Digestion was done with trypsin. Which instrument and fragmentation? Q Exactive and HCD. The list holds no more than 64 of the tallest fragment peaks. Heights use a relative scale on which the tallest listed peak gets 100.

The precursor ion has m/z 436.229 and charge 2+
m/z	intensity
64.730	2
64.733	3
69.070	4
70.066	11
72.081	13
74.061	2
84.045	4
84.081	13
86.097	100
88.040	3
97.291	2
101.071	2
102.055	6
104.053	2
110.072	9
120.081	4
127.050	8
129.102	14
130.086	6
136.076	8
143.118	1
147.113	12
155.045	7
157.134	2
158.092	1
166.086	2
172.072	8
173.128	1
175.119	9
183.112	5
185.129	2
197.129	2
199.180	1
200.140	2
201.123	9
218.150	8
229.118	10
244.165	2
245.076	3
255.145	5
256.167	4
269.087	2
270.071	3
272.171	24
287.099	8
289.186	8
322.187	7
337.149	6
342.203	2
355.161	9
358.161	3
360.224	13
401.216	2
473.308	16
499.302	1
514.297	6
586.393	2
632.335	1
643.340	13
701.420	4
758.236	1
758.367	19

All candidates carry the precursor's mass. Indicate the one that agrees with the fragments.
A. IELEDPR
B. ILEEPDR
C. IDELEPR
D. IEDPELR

Answer: C, IDELEPR.

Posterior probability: 99%
Interpreted peaks:
m/z 175.12: y1
m/z 272.17: y2
m/z 401.22: y3
m/z 514.30: y4
m/z 643.34: y5
m/z 758.37: y6
m/z 229.12: b2
m/z 358.16: b3
m/z 158.09: y1-NH3
m/z 255.15: y2-NH3
m/z 201.12: a2
m/z 245.08: internal DE
m/z 70.07: Imm-P
m/z 84.05: Imm-E-H2O
m/z 86.10: Imm-L/I
m/z 88.04: Imm-D
m/z 102.06: Imm-E
Another precursor seems to contribute: GNDIIAAAK (2+), giving y1 147.11, b2 172.07, y2 218.15, b3 287.10, y3 289.19, y4 360.22, y5 473.31, y6 586.39, y7 701.42